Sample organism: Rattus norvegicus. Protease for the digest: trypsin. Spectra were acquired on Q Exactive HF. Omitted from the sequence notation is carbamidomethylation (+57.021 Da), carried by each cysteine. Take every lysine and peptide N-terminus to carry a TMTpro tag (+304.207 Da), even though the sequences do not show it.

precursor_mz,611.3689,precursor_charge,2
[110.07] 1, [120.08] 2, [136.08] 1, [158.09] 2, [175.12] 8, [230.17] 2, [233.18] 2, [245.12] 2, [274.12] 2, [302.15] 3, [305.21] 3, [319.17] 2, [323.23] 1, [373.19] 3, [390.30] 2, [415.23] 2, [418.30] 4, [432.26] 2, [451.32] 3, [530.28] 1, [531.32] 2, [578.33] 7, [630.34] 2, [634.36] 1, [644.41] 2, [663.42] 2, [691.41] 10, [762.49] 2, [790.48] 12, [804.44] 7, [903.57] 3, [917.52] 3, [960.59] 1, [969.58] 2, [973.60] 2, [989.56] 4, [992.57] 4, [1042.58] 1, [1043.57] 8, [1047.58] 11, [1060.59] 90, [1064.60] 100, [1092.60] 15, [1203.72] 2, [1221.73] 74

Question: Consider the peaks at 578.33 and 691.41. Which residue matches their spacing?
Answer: A difference of 113.08 is observed; it matches leucine or isoleucine (L/I), residue mass 113.08.

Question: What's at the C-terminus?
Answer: R = arginine.

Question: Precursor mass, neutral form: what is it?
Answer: The neutral mass is 1220.723 Da, from (m/z − 1.00728) × 2.

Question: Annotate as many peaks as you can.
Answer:
175.12	y1 +R
319.17	y3 +GS
432.26	y4 +I
531.32	y5 +V
644.41	y6 +L
804.44	y7 +C
418.30	b1 +L
578.33	b2 +C
691.41	b3 +L
790.48	b4 +V
903.57	b5 +I
960.59	b6 +G
158.09	y1-NH3
245.12	y2-NH3
302.15	y3-NH3
415.23	y4-NH3
390.30	a1
663.42	a3
762.49	a4
1221.73	precursor
305.21	whole tag

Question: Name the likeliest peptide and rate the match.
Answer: LCLVIGSR
Probability: 99%

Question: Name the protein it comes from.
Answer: Selenocysteine-specific elongation factor (Eefsec, A0A8I6AN39), residues 412 to 419.